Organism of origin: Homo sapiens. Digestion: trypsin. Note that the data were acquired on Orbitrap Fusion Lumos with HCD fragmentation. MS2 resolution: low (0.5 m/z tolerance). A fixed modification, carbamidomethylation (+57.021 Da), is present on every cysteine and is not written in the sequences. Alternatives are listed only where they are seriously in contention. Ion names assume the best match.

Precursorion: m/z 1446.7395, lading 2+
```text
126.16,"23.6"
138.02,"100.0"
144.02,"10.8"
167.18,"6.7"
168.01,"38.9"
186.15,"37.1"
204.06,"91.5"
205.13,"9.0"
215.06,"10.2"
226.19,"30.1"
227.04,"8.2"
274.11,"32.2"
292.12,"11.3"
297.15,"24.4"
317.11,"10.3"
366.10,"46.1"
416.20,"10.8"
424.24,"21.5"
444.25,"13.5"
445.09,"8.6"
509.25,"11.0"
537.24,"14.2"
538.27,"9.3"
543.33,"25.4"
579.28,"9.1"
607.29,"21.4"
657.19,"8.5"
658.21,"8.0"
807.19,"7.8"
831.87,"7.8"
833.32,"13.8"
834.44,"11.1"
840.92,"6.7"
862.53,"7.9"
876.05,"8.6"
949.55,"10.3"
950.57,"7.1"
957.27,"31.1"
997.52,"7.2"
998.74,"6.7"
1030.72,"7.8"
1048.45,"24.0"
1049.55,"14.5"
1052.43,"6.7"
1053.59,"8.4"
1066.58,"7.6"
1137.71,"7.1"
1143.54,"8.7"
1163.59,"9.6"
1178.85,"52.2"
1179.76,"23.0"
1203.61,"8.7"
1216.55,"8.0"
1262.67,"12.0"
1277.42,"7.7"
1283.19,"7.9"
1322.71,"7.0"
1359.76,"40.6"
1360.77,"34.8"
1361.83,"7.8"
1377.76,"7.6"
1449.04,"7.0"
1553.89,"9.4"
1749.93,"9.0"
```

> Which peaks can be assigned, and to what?
y3 +AAR = 317.11 | y5 +LL = 543.33 | y8 +FGD = 862.53 | y9 +S = 949.55 | y10 +V = 1048.45 | y11 +D = 1163.59 | y12 +V = 1262.67 | y13 +P = 1359.76 | y15 +GH = 1553.89 | y17 +PV = 1749.93 | y18^2 +Y = 957.27 | y22^2 = 1178.85 | b4 = 424.24 | b5 +L = 537.24 | b8 +PQA = 833.32 | b10 +FY = 1143.54 | b12-17 = 1322.71 | a5 = 509.25 | y9 iso1 = 950.57 | y10 iso1 = 1049.55 | y13 iso1 = 1360.77

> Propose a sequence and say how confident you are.
[Gln->pyro-Glu]-QSPQLPQAFYPVGHPVDVSFGDLLAAR
How sure: firm, 99%

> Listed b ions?
b4, b5, b8 and b10.

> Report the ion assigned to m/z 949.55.
Ion y9 is the peak at m/z 949.55: the last 9 residues (SFGDLLAAR), charge 1+.